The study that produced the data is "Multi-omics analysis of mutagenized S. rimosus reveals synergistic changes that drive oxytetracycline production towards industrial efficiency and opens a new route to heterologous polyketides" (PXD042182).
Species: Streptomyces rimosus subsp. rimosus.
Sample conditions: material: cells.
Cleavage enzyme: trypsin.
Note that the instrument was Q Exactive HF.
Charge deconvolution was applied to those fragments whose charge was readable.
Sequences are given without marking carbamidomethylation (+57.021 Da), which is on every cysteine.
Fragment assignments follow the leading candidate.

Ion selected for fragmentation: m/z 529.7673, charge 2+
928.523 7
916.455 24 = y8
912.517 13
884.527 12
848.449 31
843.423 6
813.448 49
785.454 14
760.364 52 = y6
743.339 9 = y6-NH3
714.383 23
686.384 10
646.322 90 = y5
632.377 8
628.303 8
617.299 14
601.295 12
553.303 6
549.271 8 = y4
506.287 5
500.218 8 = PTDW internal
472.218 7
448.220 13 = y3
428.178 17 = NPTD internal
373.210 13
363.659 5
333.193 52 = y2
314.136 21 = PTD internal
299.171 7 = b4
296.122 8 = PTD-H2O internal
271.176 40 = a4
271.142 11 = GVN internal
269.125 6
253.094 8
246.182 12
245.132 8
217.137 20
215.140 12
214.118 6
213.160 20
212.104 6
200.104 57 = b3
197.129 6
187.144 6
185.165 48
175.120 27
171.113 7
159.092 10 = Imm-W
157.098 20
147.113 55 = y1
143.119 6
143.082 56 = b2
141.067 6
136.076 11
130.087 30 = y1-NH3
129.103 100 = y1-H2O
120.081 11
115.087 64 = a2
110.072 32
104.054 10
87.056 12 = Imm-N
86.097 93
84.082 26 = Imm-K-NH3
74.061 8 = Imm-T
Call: AAGVNPTDWK
Confidence: 0.99
Modifications: none
Precursor error: +0.7 ppm
Share of listed intensity explained: 56%
Backbone bonds with an ion: 8 of 9
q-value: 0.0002
Precursor neutral mass: 1057.520 Da
Order not fixed by the main ion series: none